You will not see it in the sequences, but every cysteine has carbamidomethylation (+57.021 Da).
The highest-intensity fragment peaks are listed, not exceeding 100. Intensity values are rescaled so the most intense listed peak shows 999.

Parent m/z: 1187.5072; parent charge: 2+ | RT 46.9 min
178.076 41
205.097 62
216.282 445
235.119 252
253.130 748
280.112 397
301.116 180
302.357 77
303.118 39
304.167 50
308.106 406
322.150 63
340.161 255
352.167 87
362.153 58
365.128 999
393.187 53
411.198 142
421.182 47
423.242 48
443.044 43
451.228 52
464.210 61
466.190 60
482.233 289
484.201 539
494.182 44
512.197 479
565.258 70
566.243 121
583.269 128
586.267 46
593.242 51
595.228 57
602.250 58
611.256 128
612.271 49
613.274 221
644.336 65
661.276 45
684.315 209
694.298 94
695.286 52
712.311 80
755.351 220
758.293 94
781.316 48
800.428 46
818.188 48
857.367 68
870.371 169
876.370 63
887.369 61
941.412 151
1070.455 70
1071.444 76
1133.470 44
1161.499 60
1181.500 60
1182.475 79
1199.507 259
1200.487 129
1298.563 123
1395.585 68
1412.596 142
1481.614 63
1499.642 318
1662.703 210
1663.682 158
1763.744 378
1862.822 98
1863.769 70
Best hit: CFGFVTYSNVEEADAAMAASPH (confident)
Modified residues: only the fixed ones
Molecular formula: C103H148N26O35S2
Theoretical neutral mass: 2373.0042 Da
Error: -1.8 ppm
Share of listed intensity explained: 76%
Source protein: Heterogeneous nuclear ribonucleoprotein A0 (HNRNPA0, Q13151)
Position in protein: 49-70
Organism: Homo sapiens
Precursor neutral mass: 2373.000 Da
Order not shown by the fragments: C1-F2, P21-H22
Peak assignments: internal FG 205.097, y2-H2O 235.119, y2 253.130, a2 280.112, internal GFV 304.167, b2 308.106, y3-H2O 322.150, y3 340.161, internal FGF 352.167, b3 365.128, y4-H2O 393.187, y4 411.198, internal YSNV 464.210, internal TYSN 466.190, y5 482.233, a4 484.201, b4-H2O 494.182, b4 512.197, a5 583.269, b5 611.256, y6 613.274, y7 684.315, b6-H2O 694.298, b6 712.311, y8 755.351, b7-H2O 857.367, y9 870.371, y10 941.412, y11 1070.455, y12-H2O 1181.500, y12 1199.507, y13 1298.563, y14-NH3 1395.585, y14 1412.596, y15-H2O 1481.614, y15 1499.642, y16 1662.703, y17 1763.744, y18 1862.822

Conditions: Source organism: Homo sapiens. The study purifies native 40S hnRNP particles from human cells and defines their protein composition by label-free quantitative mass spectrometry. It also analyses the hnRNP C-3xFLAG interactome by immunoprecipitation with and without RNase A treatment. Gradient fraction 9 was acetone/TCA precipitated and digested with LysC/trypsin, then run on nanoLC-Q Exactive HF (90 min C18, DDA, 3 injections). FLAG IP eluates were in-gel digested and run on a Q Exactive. The digesting enzyme was trypsin.